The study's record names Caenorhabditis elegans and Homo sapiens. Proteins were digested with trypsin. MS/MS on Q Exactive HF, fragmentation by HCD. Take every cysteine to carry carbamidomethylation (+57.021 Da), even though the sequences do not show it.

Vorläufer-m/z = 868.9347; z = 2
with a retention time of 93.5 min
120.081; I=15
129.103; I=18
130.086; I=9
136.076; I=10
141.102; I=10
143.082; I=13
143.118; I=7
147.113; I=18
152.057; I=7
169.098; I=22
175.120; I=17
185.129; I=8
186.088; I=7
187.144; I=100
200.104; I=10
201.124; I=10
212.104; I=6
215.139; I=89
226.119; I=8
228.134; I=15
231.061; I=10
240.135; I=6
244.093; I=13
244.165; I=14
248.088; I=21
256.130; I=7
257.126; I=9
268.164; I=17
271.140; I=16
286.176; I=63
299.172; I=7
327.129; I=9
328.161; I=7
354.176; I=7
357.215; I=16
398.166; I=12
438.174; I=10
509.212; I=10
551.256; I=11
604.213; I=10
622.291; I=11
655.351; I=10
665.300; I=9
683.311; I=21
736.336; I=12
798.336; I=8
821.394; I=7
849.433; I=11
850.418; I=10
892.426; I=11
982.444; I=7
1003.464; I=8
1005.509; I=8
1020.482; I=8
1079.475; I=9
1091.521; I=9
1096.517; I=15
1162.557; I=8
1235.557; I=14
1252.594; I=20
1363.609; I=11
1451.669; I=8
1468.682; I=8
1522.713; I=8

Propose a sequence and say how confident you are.
TLAAQGVNIADHNALND (prob. 0.99)

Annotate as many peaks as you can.
143.08 -> int. AA, 185.13 -> int. LA, 186.09 -> int. QG, 187.14 -> a2, 200.10 -> int. AQ, 215.14 -> b2, 228.13 -> int. NI, 231.06 -> y2-NH3, 248.09 -> y2, 257.13 -> int. AQG, 268.16 -> b3-H2O, 271.14 -> int. AAQ, 286.18 -> b3, 299.17 -> int. NIA, 328.16 -> int. AAQG, 357.22 -> b4, 438.17 -> int. ADHN, 665.30 -> y6-H2O, 683.31 -> y6, 798.34 -> y7, 982.44 -> y9, 1079.48 -> y10-NH3, 1096.52 -> y10, 1235.56 -> y12-NH3, 1252.59 -> y12, 1363.61 -> y13-NH3, 1451.67 -> y14, 1522.71 -> y15

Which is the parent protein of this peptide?
Cytochrome c oxidase assembly factor 6 homolog (coa-6, A5JYU1, Caenorhabditis elegans), residues 74 to 90.

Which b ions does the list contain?
b2, b3 and b4.